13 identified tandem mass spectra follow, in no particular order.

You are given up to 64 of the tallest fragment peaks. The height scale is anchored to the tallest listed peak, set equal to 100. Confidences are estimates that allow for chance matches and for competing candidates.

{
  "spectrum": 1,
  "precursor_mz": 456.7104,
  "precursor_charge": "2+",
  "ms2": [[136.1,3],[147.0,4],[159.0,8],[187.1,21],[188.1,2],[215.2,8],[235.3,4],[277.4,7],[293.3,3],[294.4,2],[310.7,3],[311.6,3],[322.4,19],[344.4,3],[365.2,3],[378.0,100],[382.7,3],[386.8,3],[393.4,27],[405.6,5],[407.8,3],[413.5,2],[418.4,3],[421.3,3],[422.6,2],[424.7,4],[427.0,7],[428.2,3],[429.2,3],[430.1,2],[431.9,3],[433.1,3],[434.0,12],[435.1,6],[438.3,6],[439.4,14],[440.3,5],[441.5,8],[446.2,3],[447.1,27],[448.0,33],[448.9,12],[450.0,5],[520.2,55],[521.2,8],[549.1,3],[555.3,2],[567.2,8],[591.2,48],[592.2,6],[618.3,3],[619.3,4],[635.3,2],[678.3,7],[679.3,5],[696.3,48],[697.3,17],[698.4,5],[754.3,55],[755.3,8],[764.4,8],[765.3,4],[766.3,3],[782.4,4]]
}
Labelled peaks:
immonium Y 136.1
y1 147.0
b2 159.0
b3 322.4
y6²⁺ 378.0
b4 393.4
parent-H2O²⁺ 448.0
y4 520.2
y4 13C 521.2
y5 591.2
y5 13C 592.2
b6 619.3
y6 754.3
y6 13C 755.3
Peptide call: SAYAPEM(ox)K
ID confidence: 99%
Could also be: nothing close
Monoisotopic mass: 911.4059 Da; Matched intensity: 54%; Backbone bonds with an ion: 5 of 7; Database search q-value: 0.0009

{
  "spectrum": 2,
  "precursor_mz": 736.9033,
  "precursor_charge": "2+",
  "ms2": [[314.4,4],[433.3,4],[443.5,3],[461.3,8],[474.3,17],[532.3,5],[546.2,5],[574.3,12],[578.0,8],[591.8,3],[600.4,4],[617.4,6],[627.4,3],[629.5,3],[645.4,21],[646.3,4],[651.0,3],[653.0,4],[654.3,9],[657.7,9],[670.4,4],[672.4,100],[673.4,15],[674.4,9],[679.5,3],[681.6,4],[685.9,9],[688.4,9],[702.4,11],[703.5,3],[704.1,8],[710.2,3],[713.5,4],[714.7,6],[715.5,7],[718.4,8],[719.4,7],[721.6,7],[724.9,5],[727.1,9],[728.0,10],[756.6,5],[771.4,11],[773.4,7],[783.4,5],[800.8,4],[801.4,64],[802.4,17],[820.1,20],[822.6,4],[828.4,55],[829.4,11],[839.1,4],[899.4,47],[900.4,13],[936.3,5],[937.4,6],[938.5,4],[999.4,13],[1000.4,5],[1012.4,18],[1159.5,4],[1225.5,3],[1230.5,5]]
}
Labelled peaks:
a4 433.3
b4 461.3
y4 474.3
a5 546.2
b5 574.3
a6 617.4
b6-H2O 627.4
b6 645.4
b6 13C 646.3
y6-H2O 654.3
y6 672.4
y6 13C 673.4
b7 702.4
b7 13C 703.5
parent-H2O²⁺ 728.0
y7 771.4
a8 773.4
b8-H2O 783.4
b8 801.4
b8 13C 802.4
y8 828.4
y8 13C 829.4
y9 899.4
y9 13C 900.4
y10 1012.4
b12 1225.5
Peptide call: LEAFIAGVPTPETK
ID confidence: 99%
Could also be: nothing close
Monoisotopic mass: 1471.7922 Da; Matched intensity: 68%; Backbone bonds with an ion: 7 of 13; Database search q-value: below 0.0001

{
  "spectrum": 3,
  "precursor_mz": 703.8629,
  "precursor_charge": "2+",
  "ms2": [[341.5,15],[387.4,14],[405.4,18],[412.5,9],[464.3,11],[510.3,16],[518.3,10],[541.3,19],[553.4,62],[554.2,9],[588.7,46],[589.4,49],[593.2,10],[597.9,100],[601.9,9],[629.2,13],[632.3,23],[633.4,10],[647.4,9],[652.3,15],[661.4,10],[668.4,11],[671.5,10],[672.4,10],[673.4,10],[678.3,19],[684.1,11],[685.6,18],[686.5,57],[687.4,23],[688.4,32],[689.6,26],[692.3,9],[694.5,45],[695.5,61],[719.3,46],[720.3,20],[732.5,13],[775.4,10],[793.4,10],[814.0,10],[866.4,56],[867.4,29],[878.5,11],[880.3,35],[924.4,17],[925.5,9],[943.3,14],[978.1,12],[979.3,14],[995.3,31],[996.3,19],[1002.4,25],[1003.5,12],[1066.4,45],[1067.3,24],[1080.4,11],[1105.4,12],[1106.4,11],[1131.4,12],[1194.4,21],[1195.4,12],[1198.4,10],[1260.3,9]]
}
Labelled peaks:
y4 518.3
b5 541.3
y10²⁺ 597.9
y5 632.3
y5 13C 633.4
y11²⁺ 647.4
b6 688.4
parent-H2O²⁺ 694.5
y6 719.3
y6 13C 720.3
b7 775.4
y7 866.4
y7 13C 867.4
y8 995.3
y8 13C 996.3
b9 1002.4
b9 13C 1003.5
y9 1066.4
y9 13C 1067.3
b10 1131.4
y10 1194.4
y10 13C 1195.4
Peptide call: LVQAEFSNIEEK
ID confidence: 99%
Could also be: nothing close
Monoisotopic mass: 1405.7089 Da; Matched intensity: 44%; Backbone bonds with an ion: 10 of 11; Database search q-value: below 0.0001

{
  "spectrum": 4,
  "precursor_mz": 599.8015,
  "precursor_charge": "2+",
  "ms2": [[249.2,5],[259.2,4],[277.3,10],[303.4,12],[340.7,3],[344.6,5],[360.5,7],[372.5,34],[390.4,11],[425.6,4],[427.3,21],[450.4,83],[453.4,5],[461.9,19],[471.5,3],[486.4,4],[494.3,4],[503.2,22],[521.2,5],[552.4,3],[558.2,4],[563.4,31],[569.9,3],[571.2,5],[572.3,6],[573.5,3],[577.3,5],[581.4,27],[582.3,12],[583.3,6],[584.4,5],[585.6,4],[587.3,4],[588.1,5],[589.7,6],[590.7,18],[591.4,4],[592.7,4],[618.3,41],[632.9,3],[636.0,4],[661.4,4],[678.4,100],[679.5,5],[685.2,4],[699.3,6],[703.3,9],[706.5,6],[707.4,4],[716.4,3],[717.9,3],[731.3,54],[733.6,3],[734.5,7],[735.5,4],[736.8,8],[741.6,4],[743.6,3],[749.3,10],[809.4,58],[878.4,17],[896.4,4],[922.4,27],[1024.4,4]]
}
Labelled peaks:
a2 249.2
b2-H2O 259.2
b2 277.3
y2 303.4
b3 390.4
y3 450.4
y7²⁺ 461.9
b4-H2O 503.2
b4 521.2
y4 563.4
parent-H2O²⁺ 590.7
b5-H2O 618.3
y5-NH3 661.4
y5 678.4
y5 13C 679.5
b6-H2O 731.3
b6 749.3
y6 809.4
b7-H2O 878.4
b7 896.4
y7 922.4
b8 1024.4
Peptide call: EFLMDIFQR
ID confidence: 99%
Could also be: nothing close
Monoisotopic mass: 1197.5852 Da; Matched intensity: 67%; Backbone bonds with an ion: 7 of 8; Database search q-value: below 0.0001

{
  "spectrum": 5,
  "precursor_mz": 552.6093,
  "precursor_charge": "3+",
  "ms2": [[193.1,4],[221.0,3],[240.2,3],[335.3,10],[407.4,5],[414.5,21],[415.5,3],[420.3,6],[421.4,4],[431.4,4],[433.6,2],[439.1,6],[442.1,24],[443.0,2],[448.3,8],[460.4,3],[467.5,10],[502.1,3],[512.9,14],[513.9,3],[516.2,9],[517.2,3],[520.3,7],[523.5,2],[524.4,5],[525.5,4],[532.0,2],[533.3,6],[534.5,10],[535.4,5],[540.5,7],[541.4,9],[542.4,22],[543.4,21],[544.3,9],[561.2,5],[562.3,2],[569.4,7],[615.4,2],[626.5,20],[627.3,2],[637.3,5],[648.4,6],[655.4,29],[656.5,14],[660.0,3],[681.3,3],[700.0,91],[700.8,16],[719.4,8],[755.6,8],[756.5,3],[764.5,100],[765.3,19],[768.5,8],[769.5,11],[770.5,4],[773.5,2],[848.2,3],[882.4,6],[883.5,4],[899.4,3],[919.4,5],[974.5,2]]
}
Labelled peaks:
b2-H2O 240.2
y7²⁺ 431.4
y8²⁺ 512.9
y9²⁺ 569.4
y10²⁺ 626.5
y11²⁺ 700.0
y12²⁺ 764.5
Peptide call: KEFNLYANVRPC(mmts)R
ID confidence: 99%
Could also be: nothing close
Monoisotopic mass: 1654.8072 Da; Matched intensity: 37%; Backbone bonds with an ion: 6 of 12; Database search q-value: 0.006

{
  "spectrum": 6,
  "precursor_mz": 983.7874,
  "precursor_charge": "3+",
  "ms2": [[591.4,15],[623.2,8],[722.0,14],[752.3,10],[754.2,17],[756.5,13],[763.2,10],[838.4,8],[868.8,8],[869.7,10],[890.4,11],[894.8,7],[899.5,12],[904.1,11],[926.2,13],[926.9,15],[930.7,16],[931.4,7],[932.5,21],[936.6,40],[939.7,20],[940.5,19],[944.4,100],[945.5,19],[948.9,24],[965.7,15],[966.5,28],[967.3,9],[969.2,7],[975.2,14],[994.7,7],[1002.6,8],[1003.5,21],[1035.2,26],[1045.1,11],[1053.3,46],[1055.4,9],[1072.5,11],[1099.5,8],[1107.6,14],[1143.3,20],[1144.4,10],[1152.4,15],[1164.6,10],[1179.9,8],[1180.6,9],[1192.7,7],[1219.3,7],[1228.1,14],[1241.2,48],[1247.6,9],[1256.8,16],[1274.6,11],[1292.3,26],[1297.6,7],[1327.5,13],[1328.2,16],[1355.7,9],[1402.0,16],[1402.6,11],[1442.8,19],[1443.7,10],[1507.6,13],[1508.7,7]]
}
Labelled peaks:
y7 623.2
y8 752.3
b18²⁺ 899.5
b19²⁺ or y29-H2O³⁺ 948.9
b21²⁺ 1035.2
y11 1053.3
b22²⁺ 1099.5
b11-H2O 1107.6
y12 1152.4
b24²⁺ 1192.7
b25-H2O²⁺ 1219.3
b25²⁺ 1228.1
b26²⁺ 1256.8
b27²⁺ 1292.3
b13 1297.6
b28²⁺ 1327.5
b29²⁺ 1402.6
Peptide call: SVDITASPPKEATEENGAVATEEGAGAAC(mmts)K
ID confidence: 90%
Could also be: nothing close
Monoisotopic mass: 2948.3379 Da; Matched intensity: 26%; Backbone bonds with an ion: 12 of 29; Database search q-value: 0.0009

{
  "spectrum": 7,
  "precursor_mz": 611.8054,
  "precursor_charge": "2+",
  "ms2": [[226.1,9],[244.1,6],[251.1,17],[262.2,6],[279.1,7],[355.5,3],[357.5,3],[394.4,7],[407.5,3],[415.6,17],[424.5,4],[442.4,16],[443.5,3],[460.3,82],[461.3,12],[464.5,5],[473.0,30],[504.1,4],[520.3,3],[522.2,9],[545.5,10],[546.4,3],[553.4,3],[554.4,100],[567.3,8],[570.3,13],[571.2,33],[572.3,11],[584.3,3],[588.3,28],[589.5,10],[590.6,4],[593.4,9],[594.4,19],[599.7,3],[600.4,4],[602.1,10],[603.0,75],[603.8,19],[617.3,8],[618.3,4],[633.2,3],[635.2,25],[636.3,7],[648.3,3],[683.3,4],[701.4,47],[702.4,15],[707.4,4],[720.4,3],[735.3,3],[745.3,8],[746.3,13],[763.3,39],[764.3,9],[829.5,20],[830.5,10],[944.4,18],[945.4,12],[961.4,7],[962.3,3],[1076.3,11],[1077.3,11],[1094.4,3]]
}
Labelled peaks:
y2-H2O 244.1
a2 251.1
y2 262.2
b2 279.1
y4 460.3
y4 13C 461.3
y8²⁺ 473.0
b4-H2O 504.1
b4 522.2
y9-H2O²⁺ 545.5
y9²⁺ 554.4
y5-H2O 570.3
y5-NH3 571.2
y5-NH3 13C 572.3
y5 588.3
parent-H2O²⁺ 603.0
b5-H2O 617.3
b5 635.2
b5 13C 636.3
y6-H2O 683.3
y6 701.4
y6 13C 702.4
a6 735.3
b6-H2O 745.3
b6-NH3 746.3
b6 763.3
b6 13C 764.3
y7 829.5
y7 13C 830.5
y8 or b8-NH3 944.4
b8 961.4
b8 13C 962.3
Peptide call: DYDKIQPTDK
ID confidence: 90%
Could also be: nothing close
Monoisotopic mass: 1221.5877 Da; Matched intensity: 75%; Backbone bonds with an ion: 7 of 9; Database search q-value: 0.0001

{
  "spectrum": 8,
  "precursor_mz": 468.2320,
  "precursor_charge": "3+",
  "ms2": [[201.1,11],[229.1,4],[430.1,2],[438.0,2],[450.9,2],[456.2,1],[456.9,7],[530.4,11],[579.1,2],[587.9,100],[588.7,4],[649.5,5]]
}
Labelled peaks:
a2 201.1
b2 229.1
y9²⁺ 530.4
y10²⁺ 587.9
Peptide call: DLDNANEEQVKK
ID confidence: 90%
Could also be: nothing close
Monoisotopic mass: 1401.6736 Da; Matched intensity: 84%; Backbone bonds with an ion: 2 of 11; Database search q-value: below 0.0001

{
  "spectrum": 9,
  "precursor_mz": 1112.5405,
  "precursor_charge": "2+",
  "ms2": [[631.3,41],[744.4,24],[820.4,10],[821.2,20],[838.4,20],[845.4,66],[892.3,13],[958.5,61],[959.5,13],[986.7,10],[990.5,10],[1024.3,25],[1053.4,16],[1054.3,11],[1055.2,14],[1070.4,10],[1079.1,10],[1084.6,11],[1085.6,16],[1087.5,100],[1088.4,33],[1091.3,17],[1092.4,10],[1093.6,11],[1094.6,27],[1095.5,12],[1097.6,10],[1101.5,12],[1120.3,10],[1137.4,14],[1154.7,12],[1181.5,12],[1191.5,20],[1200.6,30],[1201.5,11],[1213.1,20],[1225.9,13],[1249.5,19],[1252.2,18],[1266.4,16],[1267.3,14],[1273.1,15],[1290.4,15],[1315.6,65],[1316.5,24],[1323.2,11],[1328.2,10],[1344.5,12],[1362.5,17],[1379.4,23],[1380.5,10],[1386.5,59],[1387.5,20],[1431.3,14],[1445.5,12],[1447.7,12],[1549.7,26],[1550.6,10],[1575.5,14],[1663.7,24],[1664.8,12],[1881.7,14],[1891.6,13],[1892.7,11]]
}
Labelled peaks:
y6 631.3
y7 744.4
b7-NH3 821.2
b7 838.4
y8 845.4
b8-NH3 892.3
y9 958.5
y9 13C 959.5
b9 1024.3
y10 1087.5
y10 13C 1088.4
b10-NH3 1120.3
b10 1137.4
y11 1200.6
y11 13C 1201.5
b11 1266.4
b11 13C 1267.3
y12 1315.6
y12 13C 1316.5
b12-NH3 1362.5
b12 1379.4
b12 13C 1380.5
y13 1386.5
y13 13C 1387.5
y14 1549.7
y14 13C 1550.6
y15 1663.7
y15 13C 1664.8
y17 1881.7
Peptide call: NVESMNYADIELTINALGEK
ID confidence: 99%
Could also be: nothing close
Monoisotopic mass: 2223.0729 Da; Matched intensity: 63%; Backbone bonds with an ion: 11 of 19; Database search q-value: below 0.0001

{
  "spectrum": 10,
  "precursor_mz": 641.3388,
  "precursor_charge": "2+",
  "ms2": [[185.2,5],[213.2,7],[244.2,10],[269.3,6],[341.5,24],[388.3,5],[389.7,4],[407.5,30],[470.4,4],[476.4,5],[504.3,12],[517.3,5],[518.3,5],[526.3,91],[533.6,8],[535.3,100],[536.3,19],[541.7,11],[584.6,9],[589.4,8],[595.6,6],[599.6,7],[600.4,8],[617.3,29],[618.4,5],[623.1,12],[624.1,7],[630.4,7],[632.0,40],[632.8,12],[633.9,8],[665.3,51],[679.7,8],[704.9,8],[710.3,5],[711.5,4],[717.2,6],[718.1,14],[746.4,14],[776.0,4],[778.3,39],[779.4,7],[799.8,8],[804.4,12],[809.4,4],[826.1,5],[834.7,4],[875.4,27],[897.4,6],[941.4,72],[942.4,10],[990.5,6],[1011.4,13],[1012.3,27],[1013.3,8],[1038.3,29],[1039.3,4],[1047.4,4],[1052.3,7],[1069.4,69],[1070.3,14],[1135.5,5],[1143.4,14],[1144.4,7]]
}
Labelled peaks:
a2 185.2
b2 213.2
y2 244.2
b3 341.5
y6²⁺ 389.7
y3 407.5
a4 476.4
b4 504.3
y8-H2O²⁺ 526.3
y8²⁺ 535.3
a5 589.4
b5-NH3 600.4
b5 617.3
b5 13C 618.4
parent-H2O²⁺ 632.0
y5 665.3
b6 746.4
y6 778.3
y6 13C 779.4
b7 875.4
y7 941.4
y7 13C 942.4
b8 1038.3
b8 13C 1039.3
y8 1069.4
y8 13C 1070.3
b9 1135.5
Peptide call: LVQYLEEYPK
ID confidence: 99%
Could also be: nothing close
Monoisotopic mass: 1280.6653 Da; Matched intensity: 70%; Backbone bonds with an ion: 8 of 9; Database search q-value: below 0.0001

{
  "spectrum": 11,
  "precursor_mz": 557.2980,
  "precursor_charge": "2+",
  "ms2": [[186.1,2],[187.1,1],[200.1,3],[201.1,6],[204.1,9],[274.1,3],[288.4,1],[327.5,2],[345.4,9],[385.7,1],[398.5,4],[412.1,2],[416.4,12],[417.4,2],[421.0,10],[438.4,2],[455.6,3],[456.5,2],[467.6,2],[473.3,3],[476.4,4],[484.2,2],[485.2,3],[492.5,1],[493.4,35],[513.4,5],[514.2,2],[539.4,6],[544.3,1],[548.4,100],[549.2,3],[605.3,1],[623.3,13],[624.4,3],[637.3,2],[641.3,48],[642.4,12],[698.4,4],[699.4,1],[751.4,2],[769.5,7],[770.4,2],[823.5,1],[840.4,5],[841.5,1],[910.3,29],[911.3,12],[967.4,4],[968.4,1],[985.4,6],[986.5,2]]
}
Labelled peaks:
y2 204.1
b3 274.1
b4 345.4
y4 416.4
y4 13C 417.4
y8²⁺ 421.0
b5 473.3
y9²⁺ 485.2
parent-H2O²⁺ 548.4
y6-H2O 623.3
y6 641.3
y6 13C 642.4
b7 698.4
b7 13C 699.4
y7 769.5
y7 13C 770.4
y8 840.4
y8 13C 841.5
b9 910.3
b9 13C 911.3
b10 967.4
b10 13C 968.4
Peptide call: SGEAKPKPDGK
ID confidence: 99%
Could also be: nothing close
Monoisotopic mass: 1112.5826 Da; Matched intensity: 73%; Backbone bonds with an ion: 7 of 10; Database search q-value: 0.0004

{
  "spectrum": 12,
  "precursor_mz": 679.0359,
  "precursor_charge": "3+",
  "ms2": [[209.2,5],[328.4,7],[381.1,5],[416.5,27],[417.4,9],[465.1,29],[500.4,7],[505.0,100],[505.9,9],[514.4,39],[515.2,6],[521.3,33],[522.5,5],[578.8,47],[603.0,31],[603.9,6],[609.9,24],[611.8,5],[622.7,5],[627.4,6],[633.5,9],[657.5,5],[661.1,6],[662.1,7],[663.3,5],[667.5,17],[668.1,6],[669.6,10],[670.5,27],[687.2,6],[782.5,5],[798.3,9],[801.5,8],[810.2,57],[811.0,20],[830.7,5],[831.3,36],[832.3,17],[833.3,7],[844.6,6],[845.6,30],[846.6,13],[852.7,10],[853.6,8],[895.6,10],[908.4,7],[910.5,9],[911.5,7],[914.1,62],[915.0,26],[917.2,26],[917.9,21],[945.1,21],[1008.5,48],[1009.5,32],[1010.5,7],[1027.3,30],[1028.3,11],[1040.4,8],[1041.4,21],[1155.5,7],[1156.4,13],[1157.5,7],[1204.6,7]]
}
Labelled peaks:
b8²⁺ 416.5
b9²⁺ 465.1
y9²⁺ 505.0
b10²⁺ or b5 514.4
y11²⁺ 603.0
y17³⁺ 609.9
y18³⁺ 633.5
b6 663.3
y6 669.6
y13²⁺ 687.2
y7 782.5
y15²⁺ 810.2
b8 831.3
b8 13C 832.3
y16²⁺ 845.6
b17²⁺ 895.6
y17²⁺ 914.1
b18²⁺ 945.1
y9 1008.5
y9 13C 1009.5
b10 1027.3
b10 13C 1028.3
y11 1204.6
Peptide call: HAHAPC(mmts)PAPVPEIKPVVVK
ID confidence: 99%
Could also be: nothing close
Monoisotopic mass: 2034.0907 Da; Matched intensity: 58%; Backbone bonds with an ion: 12 of 18; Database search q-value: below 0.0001

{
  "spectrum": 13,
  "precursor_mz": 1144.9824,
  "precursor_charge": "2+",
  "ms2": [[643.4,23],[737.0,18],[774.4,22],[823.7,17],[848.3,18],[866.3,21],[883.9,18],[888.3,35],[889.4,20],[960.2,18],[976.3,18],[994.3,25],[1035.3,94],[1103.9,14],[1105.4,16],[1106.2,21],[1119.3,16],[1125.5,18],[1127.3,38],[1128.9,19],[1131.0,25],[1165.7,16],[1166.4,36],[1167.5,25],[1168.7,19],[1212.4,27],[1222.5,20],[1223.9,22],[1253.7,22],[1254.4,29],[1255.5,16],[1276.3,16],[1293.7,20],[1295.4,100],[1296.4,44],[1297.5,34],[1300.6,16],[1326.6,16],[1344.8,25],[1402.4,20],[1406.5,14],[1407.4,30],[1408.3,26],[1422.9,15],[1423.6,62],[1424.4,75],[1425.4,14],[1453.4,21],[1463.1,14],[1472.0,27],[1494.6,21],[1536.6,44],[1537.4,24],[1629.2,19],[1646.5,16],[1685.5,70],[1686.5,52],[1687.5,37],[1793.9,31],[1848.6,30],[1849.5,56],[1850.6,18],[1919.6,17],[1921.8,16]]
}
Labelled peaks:
b8-H2O 848.3
b8 866.3
y7 888.3
y7 13C 889.4
y15²⁺ 960.2
b9-H2O 976.3
b9 994.3
y8 1035.3
b10-H2O 1105.4
y9 1166.4
y9 13C 1167.5
b11 1254.4
b11 13C 1255.5
y10 1295.4
y10 13C 1296.4
y11 1423.6
y12 1536.6
y12 13C 1537.4
b14 1646.5
y13 1685.5
y13 13C 1686.5
y14 1848.6
y15 1919.6
Peptide call: GPSQAYC(mmts)LQEMFNMFSC(mmts)LK
ID confidence: 90%
Could also be: nothing close
Monoisotopic mass: 2287.9267 Da; Matched intensity: 46%; Backbone bonds with an ion: 10 of 18; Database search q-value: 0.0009

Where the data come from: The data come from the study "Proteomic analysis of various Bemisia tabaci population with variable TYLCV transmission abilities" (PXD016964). This one is from Bemisia tabaci. Sample conditions: material: whole adult insects; medium: cotton seedlings. Proteins were subjected to digestion with trypsin. What were the spectra measured on? LTQ Orbitrap Velos. Low-resolution MS/MS; allow 0.5 m/z on fragment masses.